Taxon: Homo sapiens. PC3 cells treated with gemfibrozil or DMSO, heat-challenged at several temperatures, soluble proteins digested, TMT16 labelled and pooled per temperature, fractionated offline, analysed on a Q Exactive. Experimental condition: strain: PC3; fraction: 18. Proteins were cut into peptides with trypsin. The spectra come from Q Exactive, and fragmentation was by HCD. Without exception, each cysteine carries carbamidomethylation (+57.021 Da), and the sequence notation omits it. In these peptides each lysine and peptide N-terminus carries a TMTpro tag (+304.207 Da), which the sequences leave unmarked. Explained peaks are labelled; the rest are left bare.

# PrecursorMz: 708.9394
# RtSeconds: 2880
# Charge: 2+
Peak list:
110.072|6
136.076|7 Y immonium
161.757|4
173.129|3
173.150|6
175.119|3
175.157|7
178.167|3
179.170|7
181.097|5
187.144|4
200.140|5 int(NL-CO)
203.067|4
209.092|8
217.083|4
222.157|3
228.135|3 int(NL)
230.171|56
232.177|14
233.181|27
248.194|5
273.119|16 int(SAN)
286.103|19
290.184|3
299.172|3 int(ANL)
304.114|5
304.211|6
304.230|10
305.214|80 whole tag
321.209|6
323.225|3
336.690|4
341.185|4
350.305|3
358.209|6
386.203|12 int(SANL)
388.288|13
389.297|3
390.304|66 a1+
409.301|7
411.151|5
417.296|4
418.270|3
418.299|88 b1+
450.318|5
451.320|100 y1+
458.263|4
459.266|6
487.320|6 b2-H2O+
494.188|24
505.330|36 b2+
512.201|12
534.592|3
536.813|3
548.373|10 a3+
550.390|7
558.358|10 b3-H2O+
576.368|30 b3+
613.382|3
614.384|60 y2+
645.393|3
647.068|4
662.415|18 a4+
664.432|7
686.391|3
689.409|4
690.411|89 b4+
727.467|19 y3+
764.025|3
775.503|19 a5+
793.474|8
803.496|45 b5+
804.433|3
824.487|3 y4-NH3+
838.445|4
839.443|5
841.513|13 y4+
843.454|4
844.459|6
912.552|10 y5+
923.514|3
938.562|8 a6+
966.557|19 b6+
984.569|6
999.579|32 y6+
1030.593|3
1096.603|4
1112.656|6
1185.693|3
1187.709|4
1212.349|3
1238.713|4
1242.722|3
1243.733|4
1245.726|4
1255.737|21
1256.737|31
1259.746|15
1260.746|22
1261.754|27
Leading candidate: ISANLYK - 0.99
Monoisotopic mass: 1415.8633 Da
Precursor mass error: +0.6 ppm
Matched intensity: 59%
Bond coverage: 6 of 6
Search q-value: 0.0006
Protein match: Cullin-4B (CUL4B, Q13620)
Position in protein: 252-258
Species: Homo sapiens
Observed mass: 1415.864 Da
Order not shown by the fragments: none